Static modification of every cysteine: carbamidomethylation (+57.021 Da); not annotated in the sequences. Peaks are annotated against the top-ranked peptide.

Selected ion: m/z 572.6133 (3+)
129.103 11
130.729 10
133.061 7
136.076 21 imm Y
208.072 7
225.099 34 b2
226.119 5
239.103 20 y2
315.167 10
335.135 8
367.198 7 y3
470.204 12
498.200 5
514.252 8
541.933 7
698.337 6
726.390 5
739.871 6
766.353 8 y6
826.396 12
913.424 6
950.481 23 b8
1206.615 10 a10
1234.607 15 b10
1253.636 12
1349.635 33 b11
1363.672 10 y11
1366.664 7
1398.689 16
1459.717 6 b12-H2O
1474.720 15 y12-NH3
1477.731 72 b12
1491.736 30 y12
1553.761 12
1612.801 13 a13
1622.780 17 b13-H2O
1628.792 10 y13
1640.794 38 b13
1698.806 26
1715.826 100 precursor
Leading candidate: SHQKRTPDFHDKYG - 0.99
Modifications: none
Elemental formula: C75H110N24O23
Intensity explained: 71%
Bonds covered: 8 of 13
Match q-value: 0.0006
Source protein: Cytochrome c oxidase subunit 7B, mitochondrial (COX7B, P24311)
Observed mass: 1714.818 Da

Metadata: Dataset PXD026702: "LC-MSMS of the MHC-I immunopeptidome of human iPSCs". The sample derives from Homo sapiens. Sample conditions: strain: Fibro-iPSC; material: cells; treatment: untreated; extract: MHC class I immunoprecipitation (W6/32). Enzyme: none (no digestion step). The instrument used was Q Exactive HF.